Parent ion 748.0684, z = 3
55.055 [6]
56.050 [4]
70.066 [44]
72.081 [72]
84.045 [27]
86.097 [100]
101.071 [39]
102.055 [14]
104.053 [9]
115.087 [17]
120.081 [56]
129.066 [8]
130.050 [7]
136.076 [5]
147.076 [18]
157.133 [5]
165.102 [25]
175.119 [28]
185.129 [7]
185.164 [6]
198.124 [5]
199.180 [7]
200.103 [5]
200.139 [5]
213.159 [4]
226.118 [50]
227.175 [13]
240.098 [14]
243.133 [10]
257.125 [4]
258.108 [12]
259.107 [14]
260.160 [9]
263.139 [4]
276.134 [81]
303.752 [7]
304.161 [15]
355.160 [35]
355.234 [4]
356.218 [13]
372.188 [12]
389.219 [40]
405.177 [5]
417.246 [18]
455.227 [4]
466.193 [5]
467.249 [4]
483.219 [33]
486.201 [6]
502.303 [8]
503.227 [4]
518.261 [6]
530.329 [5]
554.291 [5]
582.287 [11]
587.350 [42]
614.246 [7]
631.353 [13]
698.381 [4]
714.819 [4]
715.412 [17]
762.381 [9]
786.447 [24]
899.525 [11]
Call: FQLLEMPQEQVIAQGLIER
Estimated probability: 99%
Other contenders: -
Molecular formula: C100H164N26O30S
Precursor error: +0.3 ppm
Share of listed intensity explained: 86%
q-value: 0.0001
Protein match: Acetate kinase (ackA, A0A3F3GYV1)
Protein positions: 16-34
Neutral mass: 2241.183 Da
Residues whose order the peaks leave open: F1-Q2, P7-V11
Peak annotations: {"immonium P": 70.066, "immonium V": 72.081, "immonium E-H2O": 84.045, "immonium L/I": 86.097, "immonium Q": 101.071, "immonium E": 102.055, "immonium M": 104.053, "immonium F": 120.081, "internal IA-CO": 157.133, "y1": 175.119, "internal IA": 185.129, "internal VI-CO": 185.164, "internal PQ-CO": 198.124, "internal LL-CO": 199.180, "internal AQ": 200.103, "internal VI": 213.159, "internal PQ": 226.118, "internal LL": 227.175, "internal QE-H2O": 240.098, "internal LE": 243.133, "internal AQG": 257.125, "internal QE": 258.108, "b2-NH3": 259.107, "b2": 276.134, "y2": 304.161, "internal PQE": 355.160, "internal QLL": 355.234, "internal LLE": 356.218, "b3-NH3": 372.188, "b3": 389.219, "y3": 417.246, "internal PQEQ": 483.219, "internal EMPQ": 486.201, "b4": 502.303, "y4": 530.329, "internal PQEQV": 582.287, "y5": 587.350, "b5": 631.353, "y6-NH3": 698.381, "y6": 715.412, "b6": 762.381, "y7": 786.447, "y8": 899.525}

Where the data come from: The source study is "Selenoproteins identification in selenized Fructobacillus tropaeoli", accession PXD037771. Origin (species): Fructobacillus tropaeoli. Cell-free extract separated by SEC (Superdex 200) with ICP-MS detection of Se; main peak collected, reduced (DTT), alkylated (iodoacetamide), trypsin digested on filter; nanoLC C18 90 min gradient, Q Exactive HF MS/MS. Sample conditions: strain: CRL 2034; material: cell-free extract; medium: MRSf; time: 24 h growth; extract: size-exclusion chromatography selenium peak fraction, trypsin digest. enzyme=trypsin. Instrument and fragmentation method: Q Exactive HF, HCD.